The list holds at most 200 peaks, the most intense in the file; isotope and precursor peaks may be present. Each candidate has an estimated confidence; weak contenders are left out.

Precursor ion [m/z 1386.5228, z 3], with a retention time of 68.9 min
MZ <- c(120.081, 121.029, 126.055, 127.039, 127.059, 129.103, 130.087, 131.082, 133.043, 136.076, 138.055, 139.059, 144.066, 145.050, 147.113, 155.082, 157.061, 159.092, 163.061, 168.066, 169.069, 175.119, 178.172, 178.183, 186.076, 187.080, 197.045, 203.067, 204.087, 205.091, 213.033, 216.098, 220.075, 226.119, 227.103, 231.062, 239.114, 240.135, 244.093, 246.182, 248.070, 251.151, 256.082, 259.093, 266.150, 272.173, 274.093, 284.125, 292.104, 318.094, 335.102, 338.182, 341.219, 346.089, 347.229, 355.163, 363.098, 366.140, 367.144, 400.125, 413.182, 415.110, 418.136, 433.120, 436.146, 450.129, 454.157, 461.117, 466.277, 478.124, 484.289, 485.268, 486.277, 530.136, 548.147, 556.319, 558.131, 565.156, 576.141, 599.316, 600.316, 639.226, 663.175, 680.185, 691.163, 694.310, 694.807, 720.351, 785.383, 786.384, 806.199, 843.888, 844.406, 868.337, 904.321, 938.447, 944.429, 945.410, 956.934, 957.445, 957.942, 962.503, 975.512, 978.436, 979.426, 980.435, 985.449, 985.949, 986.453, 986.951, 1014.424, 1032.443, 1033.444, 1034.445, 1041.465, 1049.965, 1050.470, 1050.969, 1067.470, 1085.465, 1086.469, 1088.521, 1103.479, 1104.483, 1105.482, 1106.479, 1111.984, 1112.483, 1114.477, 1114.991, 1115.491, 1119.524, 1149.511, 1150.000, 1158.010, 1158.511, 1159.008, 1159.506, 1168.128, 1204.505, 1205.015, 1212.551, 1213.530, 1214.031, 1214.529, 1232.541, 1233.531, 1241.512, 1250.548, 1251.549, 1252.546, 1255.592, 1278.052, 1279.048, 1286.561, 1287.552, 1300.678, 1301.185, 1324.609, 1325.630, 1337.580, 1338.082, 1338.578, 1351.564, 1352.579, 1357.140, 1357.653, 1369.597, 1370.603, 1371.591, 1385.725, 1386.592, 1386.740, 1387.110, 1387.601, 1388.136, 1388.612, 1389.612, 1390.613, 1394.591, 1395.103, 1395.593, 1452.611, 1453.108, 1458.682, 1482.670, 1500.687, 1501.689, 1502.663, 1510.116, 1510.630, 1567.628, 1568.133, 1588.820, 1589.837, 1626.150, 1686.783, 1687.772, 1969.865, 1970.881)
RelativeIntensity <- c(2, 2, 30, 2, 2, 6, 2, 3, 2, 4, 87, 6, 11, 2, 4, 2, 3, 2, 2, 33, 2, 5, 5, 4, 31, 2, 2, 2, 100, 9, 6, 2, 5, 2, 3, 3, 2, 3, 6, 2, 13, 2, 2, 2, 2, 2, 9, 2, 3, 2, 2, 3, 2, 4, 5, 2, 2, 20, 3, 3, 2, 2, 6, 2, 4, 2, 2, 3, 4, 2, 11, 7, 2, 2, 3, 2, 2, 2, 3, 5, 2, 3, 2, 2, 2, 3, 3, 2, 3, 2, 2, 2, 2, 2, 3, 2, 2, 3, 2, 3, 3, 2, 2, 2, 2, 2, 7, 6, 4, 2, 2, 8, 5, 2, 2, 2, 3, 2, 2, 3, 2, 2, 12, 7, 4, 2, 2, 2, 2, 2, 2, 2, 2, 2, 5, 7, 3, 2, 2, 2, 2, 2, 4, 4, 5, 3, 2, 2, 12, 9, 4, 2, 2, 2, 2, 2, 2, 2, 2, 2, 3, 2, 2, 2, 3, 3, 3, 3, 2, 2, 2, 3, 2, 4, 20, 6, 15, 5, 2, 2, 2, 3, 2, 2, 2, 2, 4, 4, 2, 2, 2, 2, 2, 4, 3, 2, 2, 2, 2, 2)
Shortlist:
  SC(+57.02)SDDDDDDDDDDTEQSEEGPEWLHFASC(+57.02)GEDHTVK 0.99
Elemental formula: C165H233N45O78S2; Bond coverage: 24 of 35; Protein: Elongator complex protein 2 (Elp2, Q91WG4); Protein positions: 787-822; Observed mass: 4156.547 Da
Peak annotations: 120.081 = imm F | 129.103 = y1-H2O | 130.087 = y1-NH3 | 133.043 = imm C(cam) | 147.113 = y1 | 159.092 = imm W | 220.075 = a2 | 246.182 = y2 | 248.070 = b2 | 284.125 = internal EGP | 318.094 = internal SDD | 335.102 = b3 | 338.182 = internal HTV | 346.089 = internal DDD | 347.229 = y3 | 363.098 = internal C(+57.02)SD | 413.182 = internal PEW | 433.120 = internal SDDD | 450.129 = b4 | 461.117 = internal DDDD | 466.277 = y4-H2O | 478.124 = internal C(+57.02)SDD | 484.289 = y4 | 565.156 = b5 | 599.316 = y5 | 600.316 = y5 iso1 | 680.185 = b6 | 694.310 = y12 2+ | 694.807 = y12 2+ iso1 | 785.383 = y7 | 786.384 = y7 iso1 | 843.888 = y14 2+ | 945.410 = y8 | 956.934 = y16 2+ | 985.449 = y17 2+ | 985.949 = y17 2+ iso1 | 986.453 = y17 2+ iso2 | 986.951 = y17 2+ iso3 | 1014.424 = y9-H2O | 1032.443 = y9 | 1033.444 = y9 iso1 | 1034.445 = y9 iso2 | 1041.465 = y18-NH3 2+ | 1049.965 = y18 2+ | 1050.470 = y18 2+ iso1 | 1050.969 = y18 2+ iso2 | 1085.465 = y10-H2O | 1086.469 = y10-H2O iso1 | 1103.479 = y10 | 1104.483 = y10 iso1 | 1105.482 = y10 iso2 | 1106.479 = y10 iso3 | 1158.010 = y20 2+ | 1158.511 = y20 2+ iso1 | 1159.008 = y20 2+ iso2 | 1159.506 = y20 2+ iso3 | 1213.530 = y21-NH3 2+ | 1214.031 = y21-NH3 2+ iso1 | 1214.529 = y21-NH3 2+ iso2 | 1232.541 = y11-H2O | 1250.548 = y11 | 1251.549 = y11 iso1 | 1252.546 = y11 iso2 | 1278.052 = y22-NH3 2+ | 1286.561 = y22 2+ | 1369.597 = y12-H2O | 1370.603 = y12-H2O iso1 | 1394.591 = y24 2+ | 1395.103 = y24 2+ iso1 | 1395.593 = y24 2+ iso2 | 1482.670 = y13-H2O | 1500.687 = y13 | 1501.689 = y13 iso1 | 1686.783 = y14 | 1687.772 = y14 iso1

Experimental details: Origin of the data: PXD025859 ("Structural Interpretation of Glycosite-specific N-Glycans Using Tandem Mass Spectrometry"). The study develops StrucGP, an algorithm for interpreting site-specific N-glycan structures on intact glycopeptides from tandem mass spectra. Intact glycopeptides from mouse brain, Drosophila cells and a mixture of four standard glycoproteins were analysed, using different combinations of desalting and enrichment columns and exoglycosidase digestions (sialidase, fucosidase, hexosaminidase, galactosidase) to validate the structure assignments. The sample: organism: Mus musculus; material: brain; treatment: untreated; extract: MAX glycopeptide enrichment. The proteins underwent trypsin digestion. Mass spectrometer: Orbitrap Fusion Lumos. Fragmentation method: HCD.